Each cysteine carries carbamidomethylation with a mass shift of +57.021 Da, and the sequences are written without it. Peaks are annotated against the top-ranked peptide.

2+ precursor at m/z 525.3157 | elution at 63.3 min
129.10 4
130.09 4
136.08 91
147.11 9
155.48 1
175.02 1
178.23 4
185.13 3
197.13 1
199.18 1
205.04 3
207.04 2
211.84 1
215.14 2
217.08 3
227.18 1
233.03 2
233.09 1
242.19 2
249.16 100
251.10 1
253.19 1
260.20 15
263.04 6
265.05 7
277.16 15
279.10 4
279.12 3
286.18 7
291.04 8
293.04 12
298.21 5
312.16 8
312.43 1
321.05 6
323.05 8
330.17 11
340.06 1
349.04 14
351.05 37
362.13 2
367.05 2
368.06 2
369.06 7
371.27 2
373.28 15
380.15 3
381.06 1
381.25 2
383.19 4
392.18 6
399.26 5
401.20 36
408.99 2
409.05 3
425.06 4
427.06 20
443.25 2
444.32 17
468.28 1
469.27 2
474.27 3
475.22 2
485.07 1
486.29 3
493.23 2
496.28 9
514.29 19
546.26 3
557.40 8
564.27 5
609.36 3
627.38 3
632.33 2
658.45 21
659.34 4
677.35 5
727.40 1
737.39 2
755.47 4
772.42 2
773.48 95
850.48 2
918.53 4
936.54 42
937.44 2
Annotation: 249.16 [a2]; 773.48 [y7]; 136.08 [Imm-Y]; 936.54 [y8]; 401.20 [internal DTIA]; 658.45 [y6]; 444.32 [y4]; 260.20 [y2]; 277.16 [b2]; 373.28 [y3]; 330.17 [internal DTI]; 147.11 [y1]; 557.40 [y5]; 312.16 [internal DTI-H2O]; 286.18 [internal TIA]; 392.18 [b3]; 677.35 [b6]; 399.26 [internal TIAL]; 298.21 [internal IAL]; 755.47 [y7-H2O]; 279.10 [internal YD]; 659.34 [b6-H2O]; 129.10 [y1-H2O]; 130.09 [y1-NH3]; 918.53 [y8-H2O]; 380.15 [internal YDT]; 185.13 [internal IA]; 217.08 [internal DT]; 772.42 [b7-H2O]; 475.22 [b4-H2O]; 215.14 [internal TI]; 493.23 [b4]; 362.13 [internal YDT-H2O]; 242.19 [y2-H2O]; 251.10 [internal YD-CO]; 227.18 [internal LL]; 197.13 [internal TI-H2O]; 199.18 [internal LL-CO]
Sequence: LYDTIALLK, 99%
Elemental formula: C50H84N10O14; Precursor error: -0.0 ppm; Intensity explained: 71%; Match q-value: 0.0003; Protein's organism: Plasmodium berghei

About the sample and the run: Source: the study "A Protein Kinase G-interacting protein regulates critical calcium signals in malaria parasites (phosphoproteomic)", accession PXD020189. The material is from Plasmodium berghei ANKA. The study examines how the cGMP-dependent protein kinase PKG controls calcium signals in malaria parasites through its partner protein ICM1. Phosphoproteomic analysis in Plasmodium berghei gametocytes maps a densely phosphorylated ICM1 region whose phosphorylation depends on PKG activity. The sample: strain: ANKA. Protease used: trypsin. Measured on Orbitrap Fusion Lumos.